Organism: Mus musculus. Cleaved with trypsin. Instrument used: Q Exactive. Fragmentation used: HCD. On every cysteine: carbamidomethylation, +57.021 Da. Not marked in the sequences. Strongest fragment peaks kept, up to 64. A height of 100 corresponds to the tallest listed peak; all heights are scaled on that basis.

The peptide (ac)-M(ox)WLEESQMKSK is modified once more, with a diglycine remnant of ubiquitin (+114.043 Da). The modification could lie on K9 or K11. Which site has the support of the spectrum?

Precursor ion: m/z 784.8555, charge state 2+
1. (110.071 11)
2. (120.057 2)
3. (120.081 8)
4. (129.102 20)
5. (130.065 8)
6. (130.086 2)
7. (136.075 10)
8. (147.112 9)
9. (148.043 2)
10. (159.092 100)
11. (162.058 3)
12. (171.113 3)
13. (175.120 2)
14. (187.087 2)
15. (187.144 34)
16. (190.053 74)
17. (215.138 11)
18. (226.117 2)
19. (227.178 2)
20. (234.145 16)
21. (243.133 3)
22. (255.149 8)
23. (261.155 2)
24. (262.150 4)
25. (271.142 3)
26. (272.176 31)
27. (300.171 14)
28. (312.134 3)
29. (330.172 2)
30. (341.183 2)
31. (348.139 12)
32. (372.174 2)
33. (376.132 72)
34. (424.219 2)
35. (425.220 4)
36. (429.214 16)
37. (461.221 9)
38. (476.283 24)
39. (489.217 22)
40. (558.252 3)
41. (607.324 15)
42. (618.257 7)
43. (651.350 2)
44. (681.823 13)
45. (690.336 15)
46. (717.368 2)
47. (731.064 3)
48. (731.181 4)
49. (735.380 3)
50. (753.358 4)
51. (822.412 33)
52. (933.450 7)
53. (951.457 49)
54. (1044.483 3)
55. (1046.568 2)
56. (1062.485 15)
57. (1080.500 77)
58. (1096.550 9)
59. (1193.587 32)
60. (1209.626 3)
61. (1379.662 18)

With the modification on K9 there is a fit to y1 at 147.112 and y2 at 234.145; with it on K11 there is not. The site turns out to be K9: (ac)-M(ox)WLEESQMK(gg)SK.

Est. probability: 0.99
Peak identities: 147.112 y1 +K, 234.145 y2 +S, 476.283 y3 +K(gg), 607.324 y4 +M, 735.380 y5 +Q, 822.412 y6 +S, 951.457 y7 +E, 1080.500 y8 +E, 1193.587 y9 +L, 1379.662 y10 +W, 690.336 y10 2+, 190.053 b1 +(ac)-M(ox), 376.132 b2 +W, 489.217 b3 +L, 618.257 b4 +E, 129.102 y1-H2O, 130.086 y1-NH3, 717.368 y5-H2O, 933.450 y7-H2O, 1062.485 y8-H2O, 681.823 y10-NH3 2+, 312.134 b2-CH4SO, 425.220 b3-CH4SO, 162.058 a1, 348.139 a2, 461.221 a3, 215.138 int(LE-CO), 243.133 int(LE), 272.176 int(WL-CO), 300.171 int(WL), 372.174 int(LEE), 429.214 int(WLE), 558.252 int(WLEE), 159.092 imm W